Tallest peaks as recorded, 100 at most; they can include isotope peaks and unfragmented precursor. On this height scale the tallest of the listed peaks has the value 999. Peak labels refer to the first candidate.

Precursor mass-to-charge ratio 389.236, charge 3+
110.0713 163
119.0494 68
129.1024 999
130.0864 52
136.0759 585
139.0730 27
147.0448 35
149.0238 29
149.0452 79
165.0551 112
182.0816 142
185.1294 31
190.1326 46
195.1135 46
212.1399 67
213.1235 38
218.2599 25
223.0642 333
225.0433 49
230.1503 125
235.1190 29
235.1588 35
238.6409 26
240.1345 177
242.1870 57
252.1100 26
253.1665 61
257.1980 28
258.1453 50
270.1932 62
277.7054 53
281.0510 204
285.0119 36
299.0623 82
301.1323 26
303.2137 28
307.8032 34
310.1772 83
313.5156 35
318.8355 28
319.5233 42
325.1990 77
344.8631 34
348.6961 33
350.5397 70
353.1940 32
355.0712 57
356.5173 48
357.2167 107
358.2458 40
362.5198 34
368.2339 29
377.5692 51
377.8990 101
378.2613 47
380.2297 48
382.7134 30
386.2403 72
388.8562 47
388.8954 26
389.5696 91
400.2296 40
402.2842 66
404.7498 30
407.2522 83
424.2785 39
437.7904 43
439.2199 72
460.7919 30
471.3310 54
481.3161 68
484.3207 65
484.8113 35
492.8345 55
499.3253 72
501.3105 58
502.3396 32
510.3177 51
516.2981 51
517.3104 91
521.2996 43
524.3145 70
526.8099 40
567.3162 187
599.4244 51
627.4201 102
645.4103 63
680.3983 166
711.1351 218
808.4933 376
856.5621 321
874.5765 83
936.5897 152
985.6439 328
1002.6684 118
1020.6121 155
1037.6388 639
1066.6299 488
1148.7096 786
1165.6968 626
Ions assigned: 110.07: imm. H; 253.17: b2-NH3; 270.19: b2; 325.20: b5++; 380.23: y6++; 382.71: b6++; 402.28: y3; 407.25: b3; 516.30: b8-NH3++; 517.31: y4; 521.30: b4; 526.81: y8++; 645.41: y5; 1165.70: precursor
Rank 1: IRHNKDRKV
Confidence in the match: 90%
Mods: none | Molecular formula: C49H88N20O13 | Calculated monoisotopic mass: 1164.6840 Da | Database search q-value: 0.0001 | Protein match: Large ribosomal subunit protein eL18 (RPL18, Q07020) | Species: Homo sapiens | Residues the ladder does not order: R7-V9
Probably co-isolated: KTKKIKEKY/3 at m/z 389.25, with 182.08: y1; 230.15: b2; 310.18: y2; 358.25: b3; 439.22: y3; 567.32: y4; 599.42: b5; 680.40: y5; 808.49: y6; 856.56: b7; 936.59: y7; 1037.64: y8

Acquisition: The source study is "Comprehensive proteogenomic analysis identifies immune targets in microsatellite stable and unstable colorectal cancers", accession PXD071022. Sample origin: Homo sapiens. Sample conditions: material: primary tumor tissue (colon); clinical group: colorectal adenocarcinoma; extract: HLA class I peptides (W6/32 immunoprecipitation). Digestion: none; peptides measured without protease treatment. For these measurements the instrument was Orbitrap Ascend.